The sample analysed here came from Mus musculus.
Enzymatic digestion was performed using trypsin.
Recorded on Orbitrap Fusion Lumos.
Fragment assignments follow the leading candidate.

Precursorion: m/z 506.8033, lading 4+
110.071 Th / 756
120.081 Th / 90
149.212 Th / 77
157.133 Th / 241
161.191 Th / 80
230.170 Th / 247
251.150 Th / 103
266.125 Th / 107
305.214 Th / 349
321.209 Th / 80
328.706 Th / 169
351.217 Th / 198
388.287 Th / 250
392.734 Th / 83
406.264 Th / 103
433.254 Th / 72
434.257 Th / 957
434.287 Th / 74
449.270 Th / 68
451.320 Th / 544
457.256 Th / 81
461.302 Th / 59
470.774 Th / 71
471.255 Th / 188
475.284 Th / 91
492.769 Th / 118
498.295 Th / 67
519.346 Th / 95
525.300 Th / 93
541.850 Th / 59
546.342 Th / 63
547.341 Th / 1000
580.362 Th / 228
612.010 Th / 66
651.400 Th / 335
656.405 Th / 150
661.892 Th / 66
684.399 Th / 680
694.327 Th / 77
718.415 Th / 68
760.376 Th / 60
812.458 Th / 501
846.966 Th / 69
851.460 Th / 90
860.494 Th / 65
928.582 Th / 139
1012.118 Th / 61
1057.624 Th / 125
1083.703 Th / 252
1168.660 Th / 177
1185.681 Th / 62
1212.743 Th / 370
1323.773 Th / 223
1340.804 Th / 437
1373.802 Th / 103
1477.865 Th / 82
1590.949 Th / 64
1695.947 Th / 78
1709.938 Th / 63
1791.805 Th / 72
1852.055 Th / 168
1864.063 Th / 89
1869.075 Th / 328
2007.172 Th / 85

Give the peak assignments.
y1+ +K(+304.21) (451.320) | y2+ +E (580.362) | y3+ +A (651.400) | y4+ +K(+304.21) (1083.703) | y5+ +E (1212.743) | y6+ +Q (1340.804) | y7+ +H (1477.865) | y8+ +I (1590.949) | b1+ +(+304.21)-E (434.257) | b2+ +I (547.341) | b3+ +H (684.399) | b4+ +Q (812.458) | b5++ +E (471.255) | b6+ +K(+304.21) (1373.802) | b8+++ +AE (525.300) | y6-NH3+ (1323.773) | a1+ (406.264) | a2+ (519.346) | a3+ (656.405) | IH internal (251.150) | HQ internal (266.125) | imm H (110.071) | intact tag (305.214)

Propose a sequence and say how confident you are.
(+304.21)-EIHQEK(+304.21)AEK(+304.21)
Assignment confidence: 99%

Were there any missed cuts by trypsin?
Uncut after K6; total 1.